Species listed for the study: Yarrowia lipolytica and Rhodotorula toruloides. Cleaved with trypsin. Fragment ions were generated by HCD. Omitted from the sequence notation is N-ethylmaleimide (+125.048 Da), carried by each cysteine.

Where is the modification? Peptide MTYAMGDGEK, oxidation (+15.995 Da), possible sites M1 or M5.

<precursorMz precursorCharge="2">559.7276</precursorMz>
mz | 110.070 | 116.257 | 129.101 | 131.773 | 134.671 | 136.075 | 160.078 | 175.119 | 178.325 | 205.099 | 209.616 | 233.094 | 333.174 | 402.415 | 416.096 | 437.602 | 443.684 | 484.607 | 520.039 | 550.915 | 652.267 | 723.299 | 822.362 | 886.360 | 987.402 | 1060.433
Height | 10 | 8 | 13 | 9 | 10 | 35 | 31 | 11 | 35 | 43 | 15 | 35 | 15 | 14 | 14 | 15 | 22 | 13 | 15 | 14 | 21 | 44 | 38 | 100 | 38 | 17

The answer is M5, corresponding to MTYAM[Oxidation]GDGEK. Evidence: y7 at 723.299, y8 at 886.360 and y9 at 987.402. Fits M5. Does not fit M1.

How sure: almost certain
Identified fragments:
- 129.101: y1-H2O
- 136.075: immonium Y
- 205.099: a2
- 233.094: b2
- 333.174: y3
- 443.684: y8²⁺
- 652.267: y6
- 723.299: y7
- 822.362: y8-CH4SO
- 886.360: y8
- 987.402: y9